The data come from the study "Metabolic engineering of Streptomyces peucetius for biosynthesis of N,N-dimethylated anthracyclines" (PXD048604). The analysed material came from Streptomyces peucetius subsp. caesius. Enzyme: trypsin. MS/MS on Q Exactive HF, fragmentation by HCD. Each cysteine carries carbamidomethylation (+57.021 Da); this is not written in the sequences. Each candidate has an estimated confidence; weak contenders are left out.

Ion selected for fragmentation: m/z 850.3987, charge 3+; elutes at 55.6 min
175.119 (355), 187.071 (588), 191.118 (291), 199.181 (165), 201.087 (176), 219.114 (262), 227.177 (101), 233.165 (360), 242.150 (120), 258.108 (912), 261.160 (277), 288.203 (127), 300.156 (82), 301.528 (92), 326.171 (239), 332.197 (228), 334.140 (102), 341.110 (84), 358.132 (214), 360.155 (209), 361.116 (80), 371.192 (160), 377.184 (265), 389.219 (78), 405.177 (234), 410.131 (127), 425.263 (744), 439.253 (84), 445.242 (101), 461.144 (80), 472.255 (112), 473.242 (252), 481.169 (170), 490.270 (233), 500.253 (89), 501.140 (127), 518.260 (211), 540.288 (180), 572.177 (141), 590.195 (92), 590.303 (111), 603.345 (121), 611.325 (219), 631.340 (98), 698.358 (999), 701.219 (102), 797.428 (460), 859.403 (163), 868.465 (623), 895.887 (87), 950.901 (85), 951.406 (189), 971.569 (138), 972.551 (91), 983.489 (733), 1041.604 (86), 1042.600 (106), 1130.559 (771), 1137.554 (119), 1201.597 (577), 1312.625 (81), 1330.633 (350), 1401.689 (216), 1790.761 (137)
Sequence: GEAFLLQGGDCAEAFDAVSADHIR (99%)
Formula: C109H165N31O38S
Precursor mass error: +3.5 ppm
Bond coverage: 18 of 23
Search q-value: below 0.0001
Neutral mass: 2548.174 Da
Residues whose order the peaks leave open: G1-E2, G8-A12
Marked peaks: y1 (175.119); y2 (288.203); y3 (425.263); y4 (540.288); y5 (611.325); y6 (698.358); y7 (797.428); y8 (868.465); y9 (983.489); y10 (1130.559); y11 (1201.597); y12 (1330.633); y17 (1790.761); y17^2 (895.887); b2 (187.071); b3 (258.108); b4 (405.177); b5 (518.260); b6 (631.340); y12-H2O (1312.625); y18-NH3^2 (951.406); b5-H2O (500.253); a4 (377.184); a6 (603.345); AF-CO internal (191.118); LL-CO internal (199.181); EA internal (201.087); AF internal (219.114); LL internal (227.177); FL-CO internal (233.165); LQ internal (242.150); FL internal (261.160); AFL internal (332.197); AFD internal (334.140); CAE internal (361.116)